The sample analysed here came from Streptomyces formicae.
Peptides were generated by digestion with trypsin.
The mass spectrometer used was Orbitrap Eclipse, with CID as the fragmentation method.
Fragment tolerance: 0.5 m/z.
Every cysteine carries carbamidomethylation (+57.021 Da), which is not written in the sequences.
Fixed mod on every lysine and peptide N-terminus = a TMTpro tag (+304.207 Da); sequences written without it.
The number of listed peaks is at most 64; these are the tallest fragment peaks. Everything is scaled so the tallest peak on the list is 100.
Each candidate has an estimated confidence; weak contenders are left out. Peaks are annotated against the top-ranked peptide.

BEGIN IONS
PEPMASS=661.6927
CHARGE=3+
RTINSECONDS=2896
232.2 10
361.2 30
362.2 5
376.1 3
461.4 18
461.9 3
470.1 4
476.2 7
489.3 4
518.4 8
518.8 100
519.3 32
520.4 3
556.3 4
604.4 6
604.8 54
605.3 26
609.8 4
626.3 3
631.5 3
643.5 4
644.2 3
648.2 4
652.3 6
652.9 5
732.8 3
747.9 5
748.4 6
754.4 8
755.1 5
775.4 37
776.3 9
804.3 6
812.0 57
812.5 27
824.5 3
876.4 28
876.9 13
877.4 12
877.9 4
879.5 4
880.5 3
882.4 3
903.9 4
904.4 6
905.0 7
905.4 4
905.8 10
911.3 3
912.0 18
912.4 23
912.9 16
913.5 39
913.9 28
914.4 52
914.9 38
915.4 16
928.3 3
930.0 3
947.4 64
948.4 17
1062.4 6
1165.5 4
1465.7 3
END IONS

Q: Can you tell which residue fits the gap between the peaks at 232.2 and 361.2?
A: The gap is 129.0, which matches glutamate (E), residue mass 129.0.

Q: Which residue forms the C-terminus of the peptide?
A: Arginine, i.e. R.

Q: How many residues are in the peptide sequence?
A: Peptide length = 13 residues.

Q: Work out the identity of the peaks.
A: 518.8 (b4²⁺), 947.4 (y9), 812.0 (b10²⁺), 604.8 (b6²⁺), 775.4 (y7), 361.2 (y3), 876.4 (b11²⁺), 605.3 (y5), 461.4 (a2 or b3²⁺), 948.4 (y9 M+1), 232.2 (y2), 776.3 (y7 M+1), 754.4 (b9²⁺), 476.2 (y4), 905.0 (b12²⁺), 1062.4 (y10), 748.4 (y11²⁺), 804.3 (y12²⁺), 362.2 (y3 M+1), 489.3 (b2)

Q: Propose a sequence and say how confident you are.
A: AIKDGDIGEDEGR
P(correct): 99%

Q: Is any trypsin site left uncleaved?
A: 1, after K3.

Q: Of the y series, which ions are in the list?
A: y2, y3, y4, y5, y7, y9, y10, y11 and y12.

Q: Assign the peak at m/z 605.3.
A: m/z 605.3 represents y5, namely the last 5 residues (EDEGR), charge 1+.